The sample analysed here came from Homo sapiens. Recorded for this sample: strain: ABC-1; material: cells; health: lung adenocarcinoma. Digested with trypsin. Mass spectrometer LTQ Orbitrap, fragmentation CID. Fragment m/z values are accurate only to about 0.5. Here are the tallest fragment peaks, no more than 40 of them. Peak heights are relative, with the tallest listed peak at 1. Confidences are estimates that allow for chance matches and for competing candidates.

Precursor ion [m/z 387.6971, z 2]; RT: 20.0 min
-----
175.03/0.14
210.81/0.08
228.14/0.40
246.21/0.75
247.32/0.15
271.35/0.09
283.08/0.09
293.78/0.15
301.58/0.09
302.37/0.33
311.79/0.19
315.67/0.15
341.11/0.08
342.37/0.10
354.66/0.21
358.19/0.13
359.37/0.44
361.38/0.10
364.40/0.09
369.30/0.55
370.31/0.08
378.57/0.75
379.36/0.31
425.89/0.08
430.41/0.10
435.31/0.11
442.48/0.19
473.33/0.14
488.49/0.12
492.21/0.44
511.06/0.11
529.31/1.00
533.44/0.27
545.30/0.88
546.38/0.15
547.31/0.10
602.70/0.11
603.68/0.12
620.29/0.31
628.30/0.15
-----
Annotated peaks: 246.21 = y2 +VK, 492.21 = y4 +MD, 620.29 = y5 +Q, 359.37 = y6 2+ +P, 283.08 = b3 +GPQ, 529.31 = b5 +MD, 628.30 = b6 +V, 228.14 = y2-H2O, 378.57 = parent-H2O 2+
Peptide matches:
- GPQMDVK (99%)
Modifications: none
Molecular formula: C32H55N9O11S
Calculated mass: 773.3742 Da
Error: +7.1 ppm
Matched intensity: 44%
Cleavages seen: 5 of 6
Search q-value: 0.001
From protein: Protein AHNAK2 (AHNAK2, Q8IVF2)
Location: 1758-1764
Species: Homo sapiens
Neutral mass: 773.380 Da